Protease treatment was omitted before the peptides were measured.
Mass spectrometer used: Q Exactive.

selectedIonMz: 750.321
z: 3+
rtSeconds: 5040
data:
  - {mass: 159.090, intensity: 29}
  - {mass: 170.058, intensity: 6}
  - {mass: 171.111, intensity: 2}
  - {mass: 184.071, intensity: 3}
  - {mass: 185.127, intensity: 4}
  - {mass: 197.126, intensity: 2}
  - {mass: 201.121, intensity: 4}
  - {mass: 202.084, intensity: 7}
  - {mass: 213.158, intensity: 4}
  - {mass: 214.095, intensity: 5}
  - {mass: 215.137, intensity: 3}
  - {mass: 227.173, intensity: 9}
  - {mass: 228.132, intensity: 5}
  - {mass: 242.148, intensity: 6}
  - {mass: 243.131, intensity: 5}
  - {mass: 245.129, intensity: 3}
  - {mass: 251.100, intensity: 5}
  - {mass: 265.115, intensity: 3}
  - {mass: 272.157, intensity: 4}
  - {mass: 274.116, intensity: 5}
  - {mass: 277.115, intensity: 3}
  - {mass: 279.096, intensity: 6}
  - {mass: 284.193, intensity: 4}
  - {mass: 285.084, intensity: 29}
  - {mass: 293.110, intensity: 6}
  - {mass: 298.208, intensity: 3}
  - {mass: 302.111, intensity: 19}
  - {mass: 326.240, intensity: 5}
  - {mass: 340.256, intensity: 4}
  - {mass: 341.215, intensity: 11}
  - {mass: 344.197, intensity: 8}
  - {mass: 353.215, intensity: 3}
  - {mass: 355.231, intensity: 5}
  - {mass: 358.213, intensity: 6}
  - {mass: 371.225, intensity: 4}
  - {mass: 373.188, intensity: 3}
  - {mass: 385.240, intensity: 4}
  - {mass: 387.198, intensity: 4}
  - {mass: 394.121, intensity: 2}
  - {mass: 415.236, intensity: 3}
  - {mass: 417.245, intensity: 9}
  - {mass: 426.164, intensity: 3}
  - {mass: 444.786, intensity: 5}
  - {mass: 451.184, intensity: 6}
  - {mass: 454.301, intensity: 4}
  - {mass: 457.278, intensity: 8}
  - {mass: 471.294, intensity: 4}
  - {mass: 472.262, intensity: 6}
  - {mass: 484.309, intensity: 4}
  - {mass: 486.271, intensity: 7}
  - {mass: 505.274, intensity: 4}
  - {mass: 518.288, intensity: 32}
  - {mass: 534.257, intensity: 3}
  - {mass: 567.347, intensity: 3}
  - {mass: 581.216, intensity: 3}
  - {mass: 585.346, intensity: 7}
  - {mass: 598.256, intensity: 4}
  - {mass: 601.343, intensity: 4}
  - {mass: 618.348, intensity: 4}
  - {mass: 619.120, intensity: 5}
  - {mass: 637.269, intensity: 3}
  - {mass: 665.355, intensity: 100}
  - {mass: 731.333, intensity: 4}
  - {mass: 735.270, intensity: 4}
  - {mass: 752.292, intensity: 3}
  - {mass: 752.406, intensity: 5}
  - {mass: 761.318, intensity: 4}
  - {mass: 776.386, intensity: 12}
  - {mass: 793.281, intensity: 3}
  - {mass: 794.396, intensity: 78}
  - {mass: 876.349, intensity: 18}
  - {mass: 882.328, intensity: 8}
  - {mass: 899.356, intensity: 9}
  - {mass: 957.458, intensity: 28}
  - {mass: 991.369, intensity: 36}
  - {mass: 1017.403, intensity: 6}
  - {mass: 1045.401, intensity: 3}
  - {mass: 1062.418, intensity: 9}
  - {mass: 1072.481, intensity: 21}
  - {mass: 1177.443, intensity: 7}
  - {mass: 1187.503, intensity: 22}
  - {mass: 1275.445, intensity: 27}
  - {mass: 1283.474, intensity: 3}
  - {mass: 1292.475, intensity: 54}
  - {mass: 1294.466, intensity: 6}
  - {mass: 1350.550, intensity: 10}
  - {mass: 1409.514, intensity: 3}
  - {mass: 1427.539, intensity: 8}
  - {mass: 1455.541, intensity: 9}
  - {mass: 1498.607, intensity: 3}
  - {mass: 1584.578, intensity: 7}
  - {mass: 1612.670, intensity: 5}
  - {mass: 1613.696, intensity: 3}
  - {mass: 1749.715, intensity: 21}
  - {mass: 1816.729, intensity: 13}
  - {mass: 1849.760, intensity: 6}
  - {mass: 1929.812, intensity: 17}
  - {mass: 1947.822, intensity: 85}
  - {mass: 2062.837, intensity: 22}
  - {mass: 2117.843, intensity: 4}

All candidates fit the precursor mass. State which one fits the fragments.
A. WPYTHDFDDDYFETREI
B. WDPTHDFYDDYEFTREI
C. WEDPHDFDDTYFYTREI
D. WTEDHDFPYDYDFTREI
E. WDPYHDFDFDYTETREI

Choice B (WDPTHDFYDDYEFTREI). In terms of matched b and y ions, the counts are 12 for A, 21 for B, 4 for C, 6 for D and 6 for E.

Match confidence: 0.99
Matched peaks:
* 159.090 = immonium W
* 243.131 = y2-H2O
* 251.100 = int. YD-CO
* 265.115 = int. YE-CO
* 274.116 = a2
* 277.115 = int. EF
* 279.096 = int. YD
* 293.110 = int. YE
* 302.111 = b2
* 387.198 = int. TRE
* 394.121 = int. YDD
* 417.245 = y3
* 426.164 = int. DFY
* 518.288 = y4
* 598.256 = int. PTHDF
* 637.269 = b5
* 665.355 = y5
* 752.292 = b6
* 761.318 = int. PTHDFY
* 776.386 = y6-H2O
* 794.396 = y6
* 899.356 = b7
* 957.458 = y7
* 1062.418 = b8
* 1072.481 = y8
* 1177.443 = b9
* 1187.503 = y9
* 1292.475 = b10
* 1350.550 = y10
* 1427.539 = a11
* 1455.541 = b11
* 1584.578 = b12
* 1612.670 = y12
* 1749.715 = y13
* 1929.812 = y15-H2O
* 1947.822 = y15
* 2062.837 = y16
* 2117.843 = b16